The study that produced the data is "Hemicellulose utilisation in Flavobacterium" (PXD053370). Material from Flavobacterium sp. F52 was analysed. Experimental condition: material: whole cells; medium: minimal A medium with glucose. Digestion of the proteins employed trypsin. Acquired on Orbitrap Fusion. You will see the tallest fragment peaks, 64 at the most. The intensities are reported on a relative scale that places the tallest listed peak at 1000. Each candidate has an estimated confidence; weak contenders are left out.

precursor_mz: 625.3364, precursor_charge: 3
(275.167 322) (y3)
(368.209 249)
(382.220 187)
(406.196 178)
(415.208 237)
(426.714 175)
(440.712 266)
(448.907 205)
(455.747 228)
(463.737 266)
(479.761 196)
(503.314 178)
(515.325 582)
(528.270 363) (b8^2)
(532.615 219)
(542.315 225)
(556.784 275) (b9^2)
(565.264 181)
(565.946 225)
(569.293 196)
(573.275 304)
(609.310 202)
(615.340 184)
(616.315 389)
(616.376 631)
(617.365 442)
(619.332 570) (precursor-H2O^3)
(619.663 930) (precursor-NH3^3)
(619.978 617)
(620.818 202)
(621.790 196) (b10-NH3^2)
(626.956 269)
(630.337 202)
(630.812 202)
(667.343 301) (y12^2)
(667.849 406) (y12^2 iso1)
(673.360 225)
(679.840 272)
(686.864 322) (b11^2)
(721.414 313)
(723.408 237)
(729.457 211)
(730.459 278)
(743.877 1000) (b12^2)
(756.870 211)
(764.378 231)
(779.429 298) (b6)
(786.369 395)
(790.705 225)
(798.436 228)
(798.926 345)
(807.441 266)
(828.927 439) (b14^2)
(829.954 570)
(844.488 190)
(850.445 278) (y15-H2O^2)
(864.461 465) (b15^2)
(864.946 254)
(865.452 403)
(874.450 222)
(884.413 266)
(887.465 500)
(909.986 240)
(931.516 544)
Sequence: RRLDTHFEGFINLGAK
Chance of being right: 99%
Could also be: none
Modifications: none | Precursor error: -4.5 ppm | Bonds covered: 9 of 15 | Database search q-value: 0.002 | Order not fixed by the main ion series: R1-D4, T5-H6, F7-E8, F10-I11
Probable co-eluting peptide: MKPNTQQLSDLTIQVR, charge 3, m/z 624.67; its peaks: y4 (515.325) | y5 (616.376) | y6 (729.457) | y7 (844.488) | y8 (931.516)